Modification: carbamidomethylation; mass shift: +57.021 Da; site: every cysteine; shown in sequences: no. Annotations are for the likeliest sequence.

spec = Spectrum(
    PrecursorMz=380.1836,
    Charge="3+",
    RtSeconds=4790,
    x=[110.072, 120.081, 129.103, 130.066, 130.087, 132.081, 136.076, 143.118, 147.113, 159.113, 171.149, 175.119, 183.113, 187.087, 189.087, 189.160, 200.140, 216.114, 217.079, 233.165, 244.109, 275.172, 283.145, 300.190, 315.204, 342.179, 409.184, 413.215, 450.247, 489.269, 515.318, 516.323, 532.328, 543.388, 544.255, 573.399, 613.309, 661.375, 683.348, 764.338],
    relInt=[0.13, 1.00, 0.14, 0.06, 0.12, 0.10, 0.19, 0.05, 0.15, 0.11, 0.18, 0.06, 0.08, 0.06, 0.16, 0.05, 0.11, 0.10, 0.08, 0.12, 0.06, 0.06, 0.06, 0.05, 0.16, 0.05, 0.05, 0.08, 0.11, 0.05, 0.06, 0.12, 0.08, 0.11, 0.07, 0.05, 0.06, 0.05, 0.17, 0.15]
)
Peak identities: 110.072: imm H, 120.081: imm F, 129.103: y1-H2O, 130.066: y2-NH3²⁺, 130.087: y1-NH3, 136.076: imm Y, 147.113: y1, 244.109: b2-H2O, 413.215: y3, 544.255: y4, 764.338: y6
Candidate: FNLGYMHEK, probability 0.98
Mods: none
Monoisotopic mass: 1137.5277 Da
Error: +1.1 ppm
Intensity explained: 46%
Cleavages seen: 4 of 8
Measured neutral mass: 1137.529 Da
Residues whose order the peaks leave open: F1-L3, G4-Y5, H7-E8

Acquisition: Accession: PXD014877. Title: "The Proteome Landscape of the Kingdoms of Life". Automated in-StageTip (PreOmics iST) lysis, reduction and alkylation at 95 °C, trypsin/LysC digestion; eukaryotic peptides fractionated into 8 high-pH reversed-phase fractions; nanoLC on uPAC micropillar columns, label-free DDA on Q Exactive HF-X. Digest: trypsin. Acquired with HCD fragmentation.